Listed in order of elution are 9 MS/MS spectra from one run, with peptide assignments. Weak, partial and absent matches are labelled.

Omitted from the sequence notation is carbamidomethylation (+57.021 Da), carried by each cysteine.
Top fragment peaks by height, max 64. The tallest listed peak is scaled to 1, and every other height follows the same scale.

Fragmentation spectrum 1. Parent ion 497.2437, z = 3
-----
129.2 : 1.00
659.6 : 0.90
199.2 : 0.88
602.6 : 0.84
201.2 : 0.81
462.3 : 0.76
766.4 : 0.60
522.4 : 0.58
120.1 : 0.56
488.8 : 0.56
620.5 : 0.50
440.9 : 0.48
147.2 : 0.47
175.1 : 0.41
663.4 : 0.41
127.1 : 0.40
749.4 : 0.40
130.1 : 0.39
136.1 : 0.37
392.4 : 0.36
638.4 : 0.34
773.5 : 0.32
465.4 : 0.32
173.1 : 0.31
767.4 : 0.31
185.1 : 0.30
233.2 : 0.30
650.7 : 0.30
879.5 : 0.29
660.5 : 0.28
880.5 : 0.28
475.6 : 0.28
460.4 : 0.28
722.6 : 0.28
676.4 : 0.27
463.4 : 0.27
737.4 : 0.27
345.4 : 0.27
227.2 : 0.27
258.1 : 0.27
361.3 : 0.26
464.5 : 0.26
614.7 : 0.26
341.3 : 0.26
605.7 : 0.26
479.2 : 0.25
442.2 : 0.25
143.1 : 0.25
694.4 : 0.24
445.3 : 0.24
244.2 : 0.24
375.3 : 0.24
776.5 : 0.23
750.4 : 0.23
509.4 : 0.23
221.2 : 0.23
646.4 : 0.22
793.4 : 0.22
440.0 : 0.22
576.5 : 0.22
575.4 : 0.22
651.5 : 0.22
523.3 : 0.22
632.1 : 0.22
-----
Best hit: unknown

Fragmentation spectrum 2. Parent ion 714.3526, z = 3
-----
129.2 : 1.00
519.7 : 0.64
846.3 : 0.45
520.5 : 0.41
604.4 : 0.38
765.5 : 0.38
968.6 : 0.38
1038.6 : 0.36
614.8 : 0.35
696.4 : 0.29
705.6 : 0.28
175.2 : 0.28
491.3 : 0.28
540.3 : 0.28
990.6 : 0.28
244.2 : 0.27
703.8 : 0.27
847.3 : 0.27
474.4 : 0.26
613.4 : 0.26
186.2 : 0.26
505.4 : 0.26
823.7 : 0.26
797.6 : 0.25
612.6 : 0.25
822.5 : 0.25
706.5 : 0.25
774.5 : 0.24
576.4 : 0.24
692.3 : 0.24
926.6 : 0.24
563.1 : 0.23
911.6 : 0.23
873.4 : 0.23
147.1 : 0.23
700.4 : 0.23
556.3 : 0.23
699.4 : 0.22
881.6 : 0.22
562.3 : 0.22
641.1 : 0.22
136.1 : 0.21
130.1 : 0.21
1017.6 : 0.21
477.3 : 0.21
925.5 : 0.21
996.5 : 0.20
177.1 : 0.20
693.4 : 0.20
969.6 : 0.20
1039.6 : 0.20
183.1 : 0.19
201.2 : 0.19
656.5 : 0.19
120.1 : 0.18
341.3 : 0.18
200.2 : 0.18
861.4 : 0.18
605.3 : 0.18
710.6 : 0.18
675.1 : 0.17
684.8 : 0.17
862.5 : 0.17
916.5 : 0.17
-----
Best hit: ILRGHDECGIESGIVGGM(+15.99)PK
ID confidence: 98%
Modifications: oxidation on M18; Chemical formula: C89H149N27O30S2; Matched intensity: 31%; Order not fixed by the main ion series: I1-C8, G13-I14, G16-M18
Annotation: y1-H2O at 129.2, y1 at 147.1, y2 at 244.2, b8²⁺ at 491.3, y5 at 505.4, b9²⁺ at 519.7, b10²⁺ at 576.4, y6 at 604.4, y6 iso1 at 605.3, b11²⁺ at 641.1, y7-NH3 at 700.4, y8 at 774.5, y9 at 861.4, y10 at 990.6, b9 at 1038.6, b9 iso1 at 1039.6

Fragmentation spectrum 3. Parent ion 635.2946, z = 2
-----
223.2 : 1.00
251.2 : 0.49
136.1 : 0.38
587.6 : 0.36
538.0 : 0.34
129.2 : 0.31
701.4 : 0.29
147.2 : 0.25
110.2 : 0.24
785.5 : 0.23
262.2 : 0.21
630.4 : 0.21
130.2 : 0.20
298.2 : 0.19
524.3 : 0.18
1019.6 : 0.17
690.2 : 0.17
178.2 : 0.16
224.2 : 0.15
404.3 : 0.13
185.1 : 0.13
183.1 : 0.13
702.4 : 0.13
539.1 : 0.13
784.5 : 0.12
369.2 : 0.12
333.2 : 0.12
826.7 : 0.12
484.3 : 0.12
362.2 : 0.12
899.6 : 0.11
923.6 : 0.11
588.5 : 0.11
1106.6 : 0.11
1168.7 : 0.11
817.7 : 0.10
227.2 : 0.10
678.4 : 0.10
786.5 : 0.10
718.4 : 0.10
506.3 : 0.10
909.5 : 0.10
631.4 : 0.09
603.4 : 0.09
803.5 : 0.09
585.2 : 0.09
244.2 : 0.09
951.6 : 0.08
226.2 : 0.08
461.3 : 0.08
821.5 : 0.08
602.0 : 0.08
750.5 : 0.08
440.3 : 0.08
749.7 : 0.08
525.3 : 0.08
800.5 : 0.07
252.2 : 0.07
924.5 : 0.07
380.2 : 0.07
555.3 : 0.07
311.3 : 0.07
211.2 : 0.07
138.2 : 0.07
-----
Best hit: YSSDVDLDEVK
ID confidence: 90%
Modifications: none; Chemical formula: C54H84N12O23; Matched intensity: 32%; Order not fixed by the main ion series: S3-D4, L7-V10
Annotation: y1-H2O at 129.2, y1 at 147.2, a2 at 223.2, b2 at 251.2, y5 at 603.4, y6-NH3 at 701.4, y6-NH3 iso1 at 702.4, y6 at 718.4, y7-NH3 at 800.5, y7 at 817.7, y9 at 1019.6, y10 at 1106.6

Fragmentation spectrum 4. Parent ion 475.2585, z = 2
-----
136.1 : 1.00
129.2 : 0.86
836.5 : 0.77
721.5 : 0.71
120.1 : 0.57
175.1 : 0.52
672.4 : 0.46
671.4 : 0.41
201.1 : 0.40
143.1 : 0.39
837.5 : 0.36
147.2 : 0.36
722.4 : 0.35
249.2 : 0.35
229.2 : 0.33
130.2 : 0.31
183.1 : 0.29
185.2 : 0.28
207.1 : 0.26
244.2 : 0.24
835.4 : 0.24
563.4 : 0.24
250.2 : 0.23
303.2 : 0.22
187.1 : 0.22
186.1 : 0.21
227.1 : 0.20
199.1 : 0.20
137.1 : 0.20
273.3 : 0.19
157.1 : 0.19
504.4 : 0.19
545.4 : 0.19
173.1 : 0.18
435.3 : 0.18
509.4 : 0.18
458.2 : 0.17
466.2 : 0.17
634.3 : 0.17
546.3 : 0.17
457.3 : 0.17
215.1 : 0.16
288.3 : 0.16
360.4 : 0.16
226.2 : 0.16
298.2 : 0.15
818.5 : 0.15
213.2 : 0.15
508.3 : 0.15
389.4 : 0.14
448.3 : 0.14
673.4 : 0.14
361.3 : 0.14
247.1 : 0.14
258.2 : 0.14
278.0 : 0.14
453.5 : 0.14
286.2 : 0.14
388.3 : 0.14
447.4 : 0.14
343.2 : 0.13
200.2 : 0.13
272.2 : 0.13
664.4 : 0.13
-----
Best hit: IDSAQFLR
ID confidence: 99%
Modifications: none; Chemical formula: C42H68N12O13; Matched intensity: 32%; Order not fixed by the main ion series: none
Annotation: immonium F at 120.1, y1-H2O at 157.1, y1 at 175.1, a2 at 201.1, b2 at 229.2, y2 at 288.3, b3-H2O at 298.2, y3 at 435.3, p-H2O²⁺ at 466.2, y4 at 563.4, y5 at 634.3, y6 at 721.5, y6 iso1 at 722.4, y7 at 836.5, y7 iso1 at 837.5

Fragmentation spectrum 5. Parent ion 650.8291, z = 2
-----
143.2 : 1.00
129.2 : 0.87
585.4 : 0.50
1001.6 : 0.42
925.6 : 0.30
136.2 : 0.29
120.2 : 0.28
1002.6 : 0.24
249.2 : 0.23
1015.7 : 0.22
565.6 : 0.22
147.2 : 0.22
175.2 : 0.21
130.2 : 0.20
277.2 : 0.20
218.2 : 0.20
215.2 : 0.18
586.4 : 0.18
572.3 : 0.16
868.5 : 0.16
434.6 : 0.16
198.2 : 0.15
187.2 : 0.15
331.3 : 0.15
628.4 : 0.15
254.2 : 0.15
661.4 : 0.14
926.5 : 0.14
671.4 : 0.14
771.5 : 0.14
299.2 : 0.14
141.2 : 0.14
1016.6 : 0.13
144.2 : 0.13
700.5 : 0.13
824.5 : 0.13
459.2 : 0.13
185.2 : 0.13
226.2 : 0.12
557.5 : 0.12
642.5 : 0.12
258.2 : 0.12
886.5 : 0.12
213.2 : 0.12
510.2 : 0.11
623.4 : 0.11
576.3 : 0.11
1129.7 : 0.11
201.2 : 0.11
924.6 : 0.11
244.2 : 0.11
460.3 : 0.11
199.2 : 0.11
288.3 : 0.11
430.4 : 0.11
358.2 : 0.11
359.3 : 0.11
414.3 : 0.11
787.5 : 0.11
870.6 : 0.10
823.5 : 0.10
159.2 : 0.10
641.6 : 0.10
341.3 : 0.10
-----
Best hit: EFVGPADPEIAR
ID confidence: 99%
Modifications: none; Chemical formula: C58H89N15O19; Matched intensity: 22%; Order not fixed by the main ion series: E1-F2, P8-E9, I10-A11
Annotation: immonium F at 120.2, y1 at 175.2, a2 at 249.2, b2 at 277.2, y3-H2O at 341.3, b3-H2O at 358.2, y3 at 359.3, y5 at 585.4, y6 at 700.5, y7 at 771.5, y8 at 868.5, y9 at 925.6, y9 iso1 at 926.5

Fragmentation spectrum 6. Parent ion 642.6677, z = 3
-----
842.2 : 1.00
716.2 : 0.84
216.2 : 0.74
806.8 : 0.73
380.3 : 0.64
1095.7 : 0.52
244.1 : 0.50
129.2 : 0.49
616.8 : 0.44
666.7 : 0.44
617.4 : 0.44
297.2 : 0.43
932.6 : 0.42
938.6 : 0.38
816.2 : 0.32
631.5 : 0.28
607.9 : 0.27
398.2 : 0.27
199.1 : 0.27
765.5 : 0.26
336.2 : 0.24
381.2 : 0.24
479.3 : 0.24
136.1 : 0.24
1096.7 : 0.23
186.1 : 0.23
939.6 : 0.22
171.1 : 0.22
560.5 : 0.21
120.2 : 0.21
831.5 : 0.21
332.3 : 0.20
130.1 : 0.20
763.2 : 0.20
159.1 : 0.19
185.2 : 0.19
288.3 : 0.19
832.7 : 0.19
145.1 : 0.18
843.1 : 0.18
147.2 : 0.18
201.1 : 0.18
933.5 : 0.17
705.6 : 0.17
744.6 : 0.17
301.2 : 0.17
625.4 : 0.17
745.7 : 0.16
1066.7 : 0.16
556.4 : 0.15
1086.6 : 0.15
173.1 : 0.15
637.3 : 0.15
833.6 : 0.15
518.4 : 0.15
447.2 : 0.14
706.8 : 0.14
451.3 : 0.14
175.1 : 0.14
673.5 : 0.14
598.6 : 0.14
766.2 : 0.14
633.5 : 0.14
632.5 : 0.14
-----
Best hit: none found

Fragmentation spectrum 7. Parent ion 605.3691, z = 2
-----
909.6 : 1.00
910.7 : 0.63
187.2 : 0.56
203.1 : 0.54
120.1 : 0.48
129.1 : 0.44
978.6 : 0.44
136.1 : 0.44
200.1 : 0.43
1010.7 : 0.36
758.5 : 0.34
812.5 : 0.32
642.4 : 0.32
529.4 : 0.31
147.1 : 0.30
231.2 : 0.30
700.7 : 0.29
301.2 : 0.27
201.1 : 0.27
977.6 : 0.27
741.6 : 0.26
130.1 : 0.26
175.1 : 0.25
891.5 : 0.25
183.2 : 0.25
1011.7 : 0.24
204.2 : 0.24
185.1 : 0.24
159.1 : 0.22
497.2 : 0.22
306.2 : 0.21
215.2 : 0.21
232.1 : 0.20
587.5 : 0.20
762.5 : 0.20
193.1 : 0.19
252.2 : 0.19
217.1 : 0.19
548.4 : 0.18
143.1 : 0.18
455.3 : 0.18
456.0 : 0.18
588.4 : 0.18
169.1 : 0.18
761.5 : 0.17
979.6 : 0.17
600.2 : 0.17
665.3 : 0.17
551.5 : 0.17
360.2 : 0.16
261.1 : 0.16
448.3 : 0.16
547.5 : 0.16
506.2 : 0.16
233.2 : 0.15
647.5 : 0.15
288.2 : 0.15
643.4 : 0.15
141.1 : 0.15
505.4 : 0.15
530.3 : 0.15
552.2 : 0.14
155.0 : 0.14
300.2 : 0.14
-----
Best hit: AQTPAVLGLALR
ID confidence: 99%
Modifications: none; Chemical formula: C54H96N16O15; Matched intensity: 30%; Order not fixed by the main ion series: A1-Q2, G8-A10
Annotation: y1 at 175.1, b2 at 200.1, y2 at 288.2, b3 at 301.2, y4-NH3 or y9²⁺ at 455.3, y5 at 529.4, y5 iso1 at 530.3, y6 at 642.4, y6 iso1 at 643.4, y7 at 741.6, y8 at 812.5, y9 at 909.6, y9 iso1 at 910.7, y10 at 1010.7, y10 iso1 at 1011.7

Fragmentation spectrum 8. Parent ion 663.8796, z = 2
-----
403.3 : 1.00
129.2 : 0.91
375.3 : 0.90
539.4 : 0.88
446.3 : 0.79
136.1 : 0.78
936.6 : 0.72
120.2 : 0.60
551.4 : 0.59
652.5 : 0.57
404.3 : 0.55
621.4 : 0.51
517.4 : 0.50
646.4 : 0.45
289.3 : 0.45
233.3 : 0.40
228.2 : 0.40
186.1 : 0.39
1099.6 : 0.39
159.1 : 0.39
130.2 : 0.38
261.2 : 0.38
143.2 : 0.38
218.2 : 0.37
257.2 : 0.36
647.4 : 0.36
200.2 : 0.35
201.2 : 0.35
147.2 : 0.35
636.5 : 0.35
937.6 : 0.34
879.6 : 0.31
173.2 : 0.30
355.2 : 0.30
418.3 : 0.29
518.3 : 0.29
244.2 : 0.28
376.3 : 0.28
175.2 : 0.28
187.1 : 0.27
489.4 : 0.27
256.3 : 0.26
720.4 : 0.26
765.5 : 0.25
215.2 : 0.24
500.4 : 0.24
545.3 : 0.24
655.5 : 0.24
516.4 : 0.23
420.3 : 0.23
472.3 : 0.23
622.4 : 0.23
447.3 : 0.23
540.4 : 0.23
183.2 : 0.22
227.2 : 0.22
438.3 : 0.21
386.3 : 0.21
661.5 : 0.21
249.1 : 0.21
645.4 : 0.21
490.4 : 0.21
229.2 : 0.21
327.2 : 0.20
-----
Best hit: AGVYGNIIPIGPR
ID confidence: 99%
Modifications: none; Chemical formula: C61H99N17O16; Matched intensity: 28%; Order not fixed by the main ion series: A1-G2, P9-P12
Annotation: b2 at 129.2, immonium Y at 136.1, y1 at 175.2, a3 at 200.2, b3 at 228.2, a5 at 420.3, y5 at 539.4, y5 iso1 at 540.4, b6-NH3 at 545.3, y6 at 652.5, y7 at 765.5, y8 at 879.6, y9 at 936.6, y9 iso1 at 937.6, y10 at 1099.6

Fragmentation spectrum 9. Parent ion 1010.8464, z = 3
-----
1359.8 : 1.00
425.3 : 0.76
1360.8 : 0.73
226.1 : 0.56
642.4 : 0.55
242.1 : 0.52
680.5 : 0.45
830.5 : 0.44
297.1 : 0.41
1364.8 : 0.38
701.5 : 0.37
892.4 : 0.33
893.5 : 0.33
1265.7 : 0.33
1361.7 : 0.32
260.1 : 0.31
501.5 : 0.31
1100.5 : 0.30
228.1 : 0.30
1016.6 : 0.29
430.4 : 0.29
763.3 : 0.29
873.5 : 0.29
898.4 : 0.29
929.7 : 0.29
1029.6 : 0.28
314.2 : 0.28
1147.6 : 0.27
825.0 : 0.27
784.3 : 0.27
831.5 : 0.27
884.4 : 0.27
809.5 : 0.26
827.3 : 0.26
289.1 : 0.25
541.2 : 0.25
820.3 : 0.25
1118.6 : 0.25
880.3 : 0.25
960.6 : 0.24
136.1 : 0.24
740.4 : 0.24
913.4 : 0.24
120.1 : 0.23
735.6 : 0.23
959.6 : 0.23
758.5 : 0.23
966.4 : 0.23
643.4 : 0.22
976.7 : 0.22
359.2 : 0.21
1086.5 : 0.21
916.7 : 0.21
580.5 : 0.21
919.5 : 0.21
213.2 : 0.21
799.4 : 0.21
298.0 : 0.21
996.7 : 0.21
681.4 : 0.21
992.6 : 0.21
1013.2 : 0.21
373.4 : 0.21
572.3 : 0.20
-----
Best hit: STAVQEAASALAM(+15.99)PQAQPDMSVESLAGLLK
ID confidence: 90%
Modifications: oxidation on M13; Chemical formula: C128H216N34O46S2; Matched intensity: 44%; Order not fixed by the main ion series: S1-V4, Q5-A8, S9-L11, P14-Q17, P18-D19, S24-L25, L28-K30
Annotation: b3-H2O or y2-H2O at 242.1, y2 or b3 at 260.1, b4 at 359.2, y3 at 373.4, y4 at 430.4, y5 at 501.5, y13²⁺ at 680.5, y7 at 701.5, b8-H2O at 740.4, b8 at 758.5, b9-H2O or b17-H2O²⁺ at 827.3, y8 at 830.5, y8 iso1 at 831.5, y17²⁺ at 892.4, b10-H2O at 898.4, y9 at 929.7, y18²⁺ at 966.4, y19-H2O²⁺ at 992.6, y10 at 1016.6, b11 at 1029.6, b12 at 1100.5, y11 at 1147.6, b25²⁺ at 1265.7, y13 at 1359.8, y13 iso1 at 1360.8

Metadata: The biological material was derived from Exaiptasia diaphana. Host fraction separated from symbionts by centrifugation, freeze-dried; proteins from metabolite-extraction pellet by filter-aided prep (SDC, reduction, alkylation, trypsin), C18 desalting; nanoLC C18 gradient, Orbitrap Fusion Lumos DDA top-20 HCD, ion-trap MS2. Conditions of this sample: material: host tissue fraction (symbionts removed). The peptides result from digestion with trypsin. Instrument: Orbitrap Fusion Lumos; fragmentation: HCD. The fragment scans are low resolution (about ±0.5 m/z).